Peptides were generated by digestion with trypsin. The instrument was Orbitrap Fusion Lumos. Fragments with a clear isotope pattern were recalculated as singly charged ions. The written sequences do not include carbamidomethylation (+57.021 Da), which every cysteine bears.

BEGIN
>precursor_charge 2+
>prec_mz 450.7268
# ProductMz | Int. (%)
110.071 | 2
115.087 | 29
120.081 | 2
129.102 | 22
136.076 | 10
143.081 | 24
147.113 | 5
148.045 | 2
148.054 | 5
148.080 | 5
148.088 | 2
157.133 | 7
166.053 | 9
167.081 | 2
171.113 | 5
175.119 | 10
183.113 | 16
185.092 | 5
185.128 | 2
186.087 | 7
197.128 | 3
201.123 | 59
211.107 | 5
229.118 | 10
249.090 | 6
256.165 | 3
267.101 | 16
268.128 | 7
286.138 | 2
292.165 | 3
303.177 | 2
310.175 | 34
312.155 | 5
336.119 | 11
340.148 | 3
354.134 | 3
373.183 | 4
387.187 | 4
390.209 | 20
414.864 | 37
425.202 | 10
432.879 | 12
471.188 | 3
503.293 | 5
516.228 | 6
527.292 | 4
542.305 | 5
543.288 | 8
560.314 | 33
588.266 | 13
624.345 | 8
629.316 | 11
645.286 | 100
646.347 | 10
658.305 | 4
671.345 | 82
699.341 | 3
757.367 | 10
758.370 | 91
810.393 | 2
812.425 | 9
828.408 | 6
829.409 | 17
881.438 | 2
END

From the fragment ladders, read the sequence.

The precursor appears at m/z 450.7268 with charge 2+; its neutral mass is 899.439 Da.

With water plus a proton (19.018) as the starting point, the y ladder from the C-terminus reads:
y1 147.113: +128.095 = K
y2 310.175: +163.062 = Y
y3 425.202: +115.027 = D
y4 588.266: +163.064 = Y
y5 645.286: +57.020 = G
y6 758.370: +113.084 = L/I
y7 829.409: +71.039 = A
The last y ion falls 71.04 short of MH+, which corresponds to A

b ladder, read from the N-terminal end, beginning with a proton (1.007):
b2 143.081: +142.074 = tentatively A + A
b3 256.165: +113.084 = L/I

This spectrum was matched to AALGYDYK, which has a computed mass of 899.439 Da. Caveat: nothing in these steps tells L from I.

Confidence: 99%
Annotated peaks: 115.087 [a2]; 129.102 [y1-H2O]; 136.076 [immonium Y]; 143.081 [b2]; 147.113 [y1]; 256.165 [b3]; 292.165 [y2-H2O]; 310.175 [y2]; 336.119 [internal-GYD]; 425.202 [y3]; 588.266 [y4]; 645.286 [y5]; 758.370 [y6]; 829.409 [y7]